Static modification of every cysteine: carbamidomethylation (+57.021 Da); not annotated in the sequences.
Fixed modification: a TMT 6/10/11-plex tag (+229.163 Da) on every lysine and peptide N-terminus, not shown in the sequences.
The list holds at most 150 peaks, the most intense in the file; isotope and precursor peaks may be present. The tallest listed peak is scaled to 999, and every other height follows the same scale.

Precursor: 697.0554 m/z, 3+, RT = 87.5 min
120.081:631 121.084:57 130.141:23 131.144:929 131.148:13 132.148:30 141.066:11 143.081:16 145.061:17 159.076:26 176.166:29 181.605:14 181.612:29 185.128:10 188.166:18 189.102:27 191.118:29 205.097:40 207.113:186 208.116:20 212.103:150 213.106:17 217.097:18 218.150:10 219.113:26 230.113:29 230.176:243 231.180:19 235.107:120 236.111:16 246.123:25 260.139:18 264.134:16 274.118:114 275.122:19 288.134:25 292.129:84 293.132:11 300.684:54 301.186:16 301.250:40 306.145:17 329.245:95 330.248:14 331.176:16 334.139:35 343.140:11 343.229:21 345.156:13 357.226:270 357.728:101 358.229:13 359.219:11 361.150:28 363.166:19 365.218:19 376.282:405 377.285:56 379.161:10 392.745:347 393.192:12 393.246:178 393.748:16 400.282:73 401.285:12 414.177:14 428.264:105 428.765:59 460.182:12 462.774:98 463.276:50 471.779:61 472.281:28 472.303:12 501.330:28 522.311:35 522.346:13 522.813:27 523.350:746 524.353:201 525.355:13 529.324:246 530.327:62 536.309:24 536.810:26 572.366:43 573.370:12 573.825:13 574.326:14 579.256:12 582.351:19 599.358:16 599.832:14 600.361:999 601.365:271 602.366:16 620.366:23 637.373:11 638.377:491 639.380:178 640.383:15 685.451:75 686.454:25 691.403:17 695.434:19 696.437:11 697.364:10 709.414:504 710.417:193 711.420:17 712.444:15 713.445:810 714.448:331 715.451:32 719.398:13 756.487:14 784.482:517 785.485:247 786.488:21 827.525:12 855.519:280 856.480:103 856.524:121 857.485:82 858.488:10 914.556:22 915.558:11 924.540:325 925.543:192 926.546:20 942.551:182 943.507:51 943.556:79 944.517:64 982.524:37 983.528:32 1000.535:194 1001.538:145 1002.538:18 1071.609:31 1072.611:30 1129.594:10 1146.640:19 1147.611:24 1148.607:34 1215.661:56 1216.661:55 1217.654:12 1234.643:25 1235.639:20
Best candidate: VAEAIAASFGSFADFK [99%]
Chemical formula: C92[13C]8H151N19[15N]2O27 | Intensity explained: 83% | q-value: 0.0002 | Protein match: Superoxide dismutase [Fe] (sodB, P0AGD5) | Position in protein: 93-108
Assigned peaks: 600.36 is b4, 131.14 is tag reporter, 713.45 is b5, 523.35 is y2, 120.08 is imm F, 784.48 is b6, 709.41 is y4, 638.38 is y3, 376.28 is y1, 714.45 is b5 M+1, 924.54 is b8-H2O, 855.52 is b7, 601.37 is b4 M+1, 785.49 is b6 M+1, 529.32 is b3, 524.35 is y2 M+1, 1000.54 is y7, 710.42 is y4 M+1, 925.54 is b8-H2O M+1, 207.11 is SF-CO internal, 942.55 is b8, 639.38 is y3 M+1, 212.10 is AAS-H2O internal, 1001.54 is y7 M+1, 856.52 is b7 M+1, 235.11 is SF internal, 274.12 is SFG-H2O internal, 856.48 is y5, 329.25 is b1, 292.13 is SFG internal, 857.49 is y5 M+1, 943.56 is b8 M+1, 685.45 is a5, 400.28 is b2, 530.33 is b3 M+1, 121.08 is imm F M+1, 1215.66 is b11-H2O, 377.29 is y1 M+1, 1216.66 is b11-H2O M+1, 943.51 is y6, 572.37 is a4, 301.25 is a1, 205.10 is FG internal, 982.52 is y7-H2O, 715.45 is b5 M+2, 983.53 is y7-H2O M+1, 1071.61 is b9-H2O, 132.15 is tag reporter M+1, 1072.61 is b9-H2O M+1, 191.12 is FA-CO internal, 230.11 is AAS internal, 501.33 is a3, 219.11 is FA internal, 159.08 is AS internal, 288.13 is ASF-H2O internal, 686.45 is a5 M+1, 1234.64 is y9, 1147.61 is y8, 130.14 is tag reporter, 620.37 is y3-H2O, 914.56 is a8, 786.49 is b6 M+2, 1235.64 is y9 M+1, 208.12 is SF-CO internal M+1, 926.55 is b8-H2O M+2, 695.43 is b5-H2O, 1146.64 is b10, 582.35 is b4-H2O, 275.12 is SFG-H2O internal M+1, 217.10 is SF-H2O internal, 1002.54 is y7 M+2, 711.42 is y4 M+2, 145.06 is GS internal, 691.40 is y4-H2O, 213.11 is AAS-H2O internal M+1, 306.15 is ASF internal, 602.37 is b4 M+2, 143.08 is AA internal, 236.11 is SF internal M+1, 640.38 is y3 M+2, 330.25 is b1 M+1, 756.49 is a6, 131.15 is tag reporter, 525.36 is y2 M+2, 401.29 is b2 M+1, 827.53 is a7, 573.37 is a4 M+1, 696.44 is b5-H2O M+1, 141.07 is AS-H2O internal, 915.56 is a8 M+1, 293.13 is SFG internal M+1, 858.49 is y5 M+2, 1129.59 is y8-H2O, 185.13 is AI internal

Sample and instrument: Origin (species): Escherichia coli. Conditions of this sample: strain: DH5-alpha; material: cell lysate digest; medium: LB broth. Digest: trypsin. The mass spectrometer used was Orbitrap Fusion, with HCD as the fragmentation method.